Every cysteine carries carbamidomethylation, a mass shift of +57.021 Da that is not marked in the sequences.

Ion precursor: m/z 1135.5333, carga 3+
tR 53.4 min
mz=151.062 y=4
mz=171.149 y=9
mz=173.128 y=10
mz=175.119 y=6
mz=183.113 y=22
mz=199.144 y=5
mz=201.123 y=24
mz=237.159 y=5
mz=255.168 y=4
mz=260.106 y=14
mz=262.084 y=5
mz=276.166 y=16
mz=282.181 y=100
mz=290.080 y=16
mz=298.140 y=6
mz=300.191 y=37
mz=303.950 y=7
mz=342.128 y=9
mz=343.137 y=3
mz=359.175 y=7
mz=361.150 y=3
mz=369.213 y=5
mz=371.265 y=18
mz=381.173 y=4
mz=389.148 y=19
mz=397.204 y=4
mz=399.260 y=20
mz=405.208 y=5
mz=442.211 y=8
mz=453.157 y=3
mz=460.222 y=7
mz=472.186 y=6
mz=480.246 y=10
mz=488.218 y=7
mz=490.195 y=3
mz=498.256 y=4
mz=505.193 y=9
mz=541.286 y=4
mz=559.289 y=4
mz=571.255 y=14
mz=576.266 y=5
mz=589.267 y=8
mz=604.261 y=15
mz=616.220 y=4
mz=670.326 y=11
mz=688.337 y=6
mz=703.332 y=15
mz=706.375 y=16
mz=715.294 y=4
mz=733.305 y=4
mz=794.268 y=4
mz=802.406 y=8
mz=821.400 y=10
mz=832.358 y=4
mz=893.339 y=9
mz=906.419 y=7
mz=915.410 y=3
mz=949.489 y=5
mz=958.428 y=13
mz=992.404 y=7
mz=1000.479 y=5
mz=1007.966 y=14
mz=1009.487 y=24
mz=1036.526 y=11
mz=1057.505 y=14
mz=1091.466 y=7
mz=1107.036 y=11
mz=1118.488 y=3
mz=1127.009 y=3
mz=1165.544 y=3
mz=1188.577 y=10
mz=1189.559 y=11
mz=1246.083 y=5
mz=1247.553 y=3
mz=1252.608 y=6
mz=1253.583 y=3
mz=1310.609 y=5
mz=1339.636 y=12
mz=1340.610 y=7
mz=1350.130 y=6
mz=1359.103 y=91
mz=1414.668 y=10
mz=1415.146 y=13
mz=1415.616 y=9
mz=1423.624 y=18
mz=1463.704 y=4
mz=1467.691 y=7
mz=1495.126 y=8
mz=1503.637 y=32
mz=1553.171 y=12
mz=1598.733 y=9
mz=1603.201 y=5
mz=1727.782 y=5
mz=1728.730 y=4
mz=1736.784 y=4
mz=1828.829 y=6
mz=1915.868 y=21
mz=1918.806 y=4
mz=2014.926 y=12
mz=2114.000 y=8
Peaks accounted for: 171.149 -> int VV-CO, 173.128 -> a2, 175.119 -> y1, 183.113 -> b2-H2O, 199.144 -> int VV, 201.123 -> b2, 260.106 -> int VC, 262.084 -> int CE-CO, 276.166 -> y2, 282.181 -> b3-H2O, 290.080 -> int CE, 300.191 -> b3, 342.128 -> int PED, 359.175 -> int VVC, 371.265 -> a4, 389.148 -> int VCE, 399.260 -> b4, 405.208 -> y3, 460.222 -> int TVVC, 488.218 -> int VVCE, 490.195 -> int TEMQ, 505.193 -> int PEDY, 541.286 -> b5-H2O, 559.289 -> b5, 604.261 -> int PEDYV, 670.326 -> y12^2, 688.337 -> b6, 703.332 -> int PEDYVV, 706.375 -> y6, 821.400 -> y7, 906.419 -> y16-NH3^2, 949.489 -> y8, 958.428 -> y17^2, 1007.966 -> y18^2, 1036.526 -> y9, 1057.505 -> y19^2, 1107.036 -> y20^2, 1188.577 -> y21^2, 1246.083 -> y22^2, 1252.608 -> y11, 1310.609 -> y23^2, 1339.636 -> y12, 1350.130 -> b24^2, 1359.103 -> y24^2, 1414.668 -> y25-H2O^2, 1415.146 -> y25-NH3^2, 1423.624 -> y25^2, 1467.691 -> y13, 1495.126 -> y26-NH3^2, 1503.637 -> y26^2, 1553.171 -> y27^2, 1598.733 -> y14, 1727.782 -> y15, 1828.829 -> y16, 1915.868 -> y17, 2014.926 -> y18, 2114.000 -> y19
Candidate: VTVVCEPEDYVVVSTEMQSSESKDTSLETR
How sure: secure, 99%
Formula: C141H230N36O57S2; Calculated mass: 3403.5647 Da; Matched intensity: 77%; Order taken from the database: V1-T2, S20-E21, T25-L27

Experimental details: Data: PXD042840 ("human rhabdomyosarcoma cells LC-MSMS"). The sample is from Homo sapiens. Sample details: strain: RD cell line; EV-A71 strain H; material: cells; medium: DMEM with 2% FBS; treatment: EV-A71 infection + vehicle (PBS); dose: MOI 0.01; time: 24 h. The proteins had been digested by trypsin. The instrument in this experiment was Q Exactive HF; ions were fragmented by HCD.